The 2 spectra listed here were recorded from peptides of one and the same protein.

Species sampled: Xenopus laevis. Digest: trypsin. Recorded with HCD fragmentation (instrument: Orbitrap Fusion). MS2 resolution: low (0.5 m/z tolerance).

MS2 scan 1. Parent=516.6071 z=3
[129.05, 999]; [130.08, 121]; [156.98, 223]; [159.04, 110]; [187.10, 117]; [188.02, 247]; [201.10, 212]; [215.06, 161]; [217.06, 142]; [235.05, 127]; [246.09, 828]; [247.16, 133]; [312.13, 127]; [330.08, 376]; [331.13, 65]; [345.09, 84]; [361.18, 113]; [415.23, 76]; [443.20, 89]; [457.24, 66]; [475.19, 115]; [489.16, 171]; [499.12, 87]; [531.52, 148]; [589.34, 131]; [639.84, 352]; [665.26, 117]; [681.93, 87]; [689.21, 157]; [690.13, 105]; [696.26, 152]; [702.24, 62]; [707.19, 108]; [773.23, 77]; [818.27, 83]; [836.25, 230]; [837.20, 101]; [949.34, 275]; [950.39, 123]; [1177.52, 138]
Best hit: GVITDILEW[+31.9898]KDAR (0.90)
Peak annotations: 129.05 a2; 156.98 b2; 246.09 y2; 361.18 y3; 475.19 y7(2+); 489.16 y4; 531.52 y8(2+); 589.34 y9(2+); 639.84 y10(2+); 689.21 y5-H2O; 696.26 y11(2+); 707.19 y5; 818.27 y6-H2O; 836.25 y6; 837.20 y6 iso1; 949.34 y7; 950.39 y7 iso1; 1177.52 y9

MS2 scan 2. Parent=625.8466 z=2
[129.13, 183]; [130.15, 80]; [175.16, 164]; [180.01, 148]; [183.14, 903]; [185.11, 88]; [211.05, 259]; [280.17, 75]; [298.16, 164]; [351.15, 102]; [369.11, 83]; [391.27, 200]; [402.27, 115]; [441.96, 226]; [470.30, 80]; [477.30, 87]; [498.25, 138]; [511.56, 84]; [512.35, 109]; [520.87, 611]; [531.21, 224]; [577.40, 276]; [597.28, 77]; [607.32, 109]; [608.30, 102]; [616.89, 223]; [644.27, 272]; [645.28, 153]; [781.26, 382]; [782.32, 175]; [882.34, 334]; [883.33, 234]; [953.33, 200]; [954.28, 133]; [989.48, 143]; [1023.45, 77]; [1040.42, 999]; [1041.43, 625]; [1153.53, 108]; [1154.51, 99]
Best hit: PISATHLEINR (0.99)
Peak annotations: 175.16 y1; 183.14 a2; 211.05 b2; 280.17 b3-H2O; 298.16 b3; 351.15 b4-H2O; 369.11 b4; 391.27 y6(2+); 402.27 y3; 441.96 y7(2+); 470.30 b5; 477.30 y8(2+); 520.87 y9(2+); 531.21 y4; 577.40 y10(2+); 607.32 b6; 616.89 precursor-H2O(2+); 644.27 y5; 645.28 y5 iso1; 781.26 y6; 782.32 y6 iso1; 882.34 y7; 883.33 y7 iso1; 953.33 y8; 954.28 y8 iso1; 1023.45 y9-NH3; 1040.42 y9; 1041.43 y9 iso1; 1153.53 y10; 1154.51 y10 iso1

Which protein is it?
acetyl-CoA carboxylase (LOC108715603, A0A1L8HZX3).